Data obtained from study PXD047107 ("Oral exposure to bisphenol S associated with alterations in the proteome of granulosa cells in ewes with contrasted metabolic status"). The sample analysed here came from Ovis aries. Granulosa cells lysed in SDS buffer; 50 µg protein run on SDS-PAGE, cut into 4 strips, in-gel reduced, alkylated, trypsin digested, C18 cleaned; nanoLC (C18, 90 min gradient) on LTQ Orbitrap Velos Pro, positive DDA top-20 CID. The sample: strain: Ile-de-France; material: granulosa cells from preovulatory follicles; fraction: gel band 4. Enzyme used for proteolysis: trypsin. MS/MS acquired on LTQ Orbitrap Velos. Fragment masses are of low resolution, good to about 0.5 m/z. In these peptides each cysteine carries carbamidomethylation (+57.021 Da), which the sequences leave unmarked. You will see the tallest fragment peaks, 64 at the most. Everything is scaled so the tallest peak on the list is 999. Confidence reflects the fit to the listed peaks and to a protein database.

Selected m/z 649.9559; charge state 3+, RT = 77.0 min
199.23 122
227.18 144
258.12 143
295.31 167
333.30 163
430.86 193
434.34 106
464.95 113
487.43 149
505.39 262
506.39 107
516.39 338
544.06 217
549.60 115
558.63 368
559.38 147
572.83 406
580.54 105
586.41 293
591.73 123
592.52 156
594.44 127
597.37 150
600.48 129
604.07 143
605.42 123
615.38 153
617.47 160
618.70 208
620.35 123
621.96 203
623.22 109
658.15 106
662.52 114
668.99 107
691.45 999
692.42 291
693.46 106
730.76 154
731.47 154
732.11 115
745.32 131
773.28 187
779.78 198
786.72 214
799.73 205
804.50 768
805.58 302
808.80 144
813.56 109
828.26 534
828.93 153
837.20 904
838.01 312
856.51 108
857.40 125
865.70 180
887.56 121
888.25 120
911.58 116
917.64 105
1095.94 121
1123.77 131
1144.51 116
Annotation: 333.30 is y2 +WK; 434.34 is y3 +T; 505.39 is y4 +A; 691.45 is y5 +W; 804.50 is y6 +I; 917.64 is y7 +I; 731.47 is y12^2; 837.20 is y14^2 +PN; 887.56 is y15^2 +T; 430.86 is b8^2; 516.39 is b10^2 +NG; 1144.51 is b11 +I; 572.83 is b11^2; 620.35 is b12-H2O^2; 506.39 is y4+i; 692.42 is y5+i; 805.58 is y6+i
Putative peptide: SSTPNGYDNGIIWATWK with a calcium ion in place of two protons (+37.947 Da); the site is not settled
Confidence: 90%
Other possibilities: none
Neutral mass: 1946.846 Da